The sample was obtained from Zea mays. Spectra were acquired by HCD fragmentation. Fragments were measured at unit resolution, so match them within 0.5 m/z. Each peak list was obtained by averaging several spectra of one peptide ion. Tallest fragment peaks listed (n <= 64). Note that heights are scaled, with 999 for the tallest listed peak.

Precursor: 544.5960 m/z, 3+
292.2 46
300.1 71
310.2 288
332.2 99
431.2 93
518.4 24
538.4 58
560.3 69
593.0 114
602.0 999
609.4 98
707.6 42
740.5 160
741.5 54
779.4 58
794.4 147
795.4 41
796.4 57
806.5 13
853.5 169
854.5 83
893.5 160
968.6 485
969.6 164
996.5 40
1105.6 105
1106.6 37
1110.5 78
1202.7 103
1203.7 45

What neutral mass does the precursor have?
In daltons, 1630.766, from (m/z − 1.00728) × 3.

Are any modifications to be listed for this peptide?
Nope.

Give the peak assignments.
| m/z | ion |
|---|---|
| 292.2 | y2-H2O |
| 310.2 | y2 |
| 538.4 | y4 |
| 593.0 | y10-H2O^2 |
| 602.0 | y10^2 |
| 609.4 | y5 |
| 740.5 | y6 |
| 741.5 | y6 isotope |
| 779.4 | b7 |
| 853.5 | y7 |
| 854.5 | y7 isotope |
| 968.6 | y8 |
| 969.6 | y8 isotope |
| 1105.6 | y9 |
| 1106.6 | y9 isotope |
| 1202.7 | y10 |
| 1203.7 | y10 isotope |

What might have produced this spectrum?
1. INSDPHDIMAEVYK (almost certain)

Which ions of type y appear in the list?
y2, y4, y5, y6, y7, y8, y9 and y10.

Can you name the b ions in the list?
b7.

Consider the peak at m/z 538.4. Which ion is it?
The peak at m/z 538.4 is the ion y4, which here means the last 4 residues (EVYK), charge 1+.